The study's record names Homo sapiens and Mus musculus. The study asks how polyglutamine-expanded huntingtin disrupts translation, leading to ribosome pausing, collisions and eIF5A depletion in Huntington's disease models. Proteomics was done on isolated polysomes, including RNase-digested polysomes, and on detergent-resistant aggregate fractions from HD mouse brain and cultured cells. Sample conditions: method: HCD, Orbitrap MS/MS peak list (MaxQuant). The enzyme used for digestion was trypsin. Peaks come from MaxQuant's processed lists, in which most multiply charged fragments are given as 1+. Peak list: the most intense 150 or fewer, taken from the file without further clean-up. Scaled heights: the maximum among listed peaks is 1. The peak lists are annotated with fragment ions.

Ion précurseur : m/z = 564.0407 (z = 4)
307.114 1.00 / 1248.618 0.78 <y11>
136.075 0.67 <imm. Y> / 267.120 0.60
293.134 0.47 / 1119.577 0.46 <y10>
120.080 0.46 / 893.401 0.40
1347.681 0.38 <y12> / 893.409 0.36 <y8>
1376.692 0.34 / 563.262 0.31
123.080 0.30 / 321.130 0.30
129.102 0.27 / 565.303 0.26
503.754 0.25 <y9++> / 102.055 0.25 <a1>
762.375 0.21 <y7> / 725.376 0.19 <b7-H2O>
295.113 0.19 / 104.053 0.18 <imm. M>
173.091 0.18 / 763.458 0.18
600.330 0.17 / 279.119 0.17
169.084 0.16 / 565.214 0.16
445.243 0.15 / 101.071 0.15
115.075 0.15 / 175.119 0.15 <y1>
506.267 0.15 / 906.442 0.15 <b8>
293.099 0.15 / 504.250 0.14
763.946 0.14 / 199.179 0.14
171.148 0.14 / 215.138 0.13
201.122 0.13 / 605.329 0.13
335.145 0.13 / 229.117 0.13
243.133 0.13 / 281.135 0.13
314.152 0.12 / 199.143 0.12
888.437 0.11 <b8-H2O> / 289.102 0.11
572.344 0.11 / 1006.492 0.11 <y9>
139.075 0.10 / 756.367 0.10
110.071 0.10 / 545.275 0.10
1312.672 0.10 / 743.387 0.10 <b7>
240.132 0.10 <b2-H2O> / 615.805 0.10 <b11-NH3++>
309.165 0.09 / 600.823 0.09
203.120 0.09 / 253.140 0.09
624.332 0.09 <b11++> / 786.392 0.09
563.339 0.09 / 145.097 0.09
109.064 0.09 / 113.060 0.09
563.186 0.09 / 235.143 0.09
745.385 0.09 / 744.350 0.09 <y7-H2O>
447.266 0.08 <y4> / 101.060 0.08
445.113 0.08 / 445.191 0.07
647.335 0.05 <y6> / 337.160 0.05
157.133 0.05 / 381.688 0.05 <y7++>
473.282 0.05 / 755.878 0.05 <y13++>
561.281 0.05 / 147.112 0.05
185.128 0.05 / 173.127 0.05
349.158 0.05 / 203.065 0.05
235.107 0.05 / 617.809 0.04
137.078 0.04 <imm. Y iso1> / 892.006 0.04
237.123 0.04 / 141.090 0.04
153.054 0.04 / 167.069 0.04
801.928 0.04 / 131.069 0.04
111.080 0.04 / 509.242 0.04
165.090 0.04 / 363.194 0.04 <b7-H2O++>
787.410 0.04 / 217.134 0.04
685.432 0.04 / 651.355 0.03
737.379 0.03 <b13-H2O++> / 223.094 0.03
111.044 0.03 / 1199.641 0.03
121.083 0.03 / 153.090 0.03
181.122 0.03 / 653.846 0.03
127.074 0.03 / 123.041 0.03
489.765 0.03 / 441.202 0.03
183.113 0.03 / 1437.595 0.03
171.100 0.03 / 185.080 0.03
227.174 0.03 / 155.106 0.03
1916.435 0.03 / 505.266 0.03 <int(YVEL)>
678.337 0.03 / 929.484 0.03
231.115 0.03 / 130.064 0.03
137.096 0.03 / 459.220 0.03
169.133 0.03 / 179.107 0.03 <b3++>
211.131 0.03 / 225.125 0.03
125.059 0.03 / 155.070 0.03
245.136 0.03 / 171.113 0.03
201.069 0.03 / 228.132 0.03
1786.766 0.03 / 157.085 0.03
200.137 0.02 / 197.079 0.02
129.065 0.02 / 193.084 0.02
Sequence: EKVGEVTYVELLMDAEGKSR
Confidence in the match: 99%
Lower-ranked matches: nothing close
Chemical formula: C97H161N25O34S
Mass error: -1.0 ppm
Intensity explained: 29%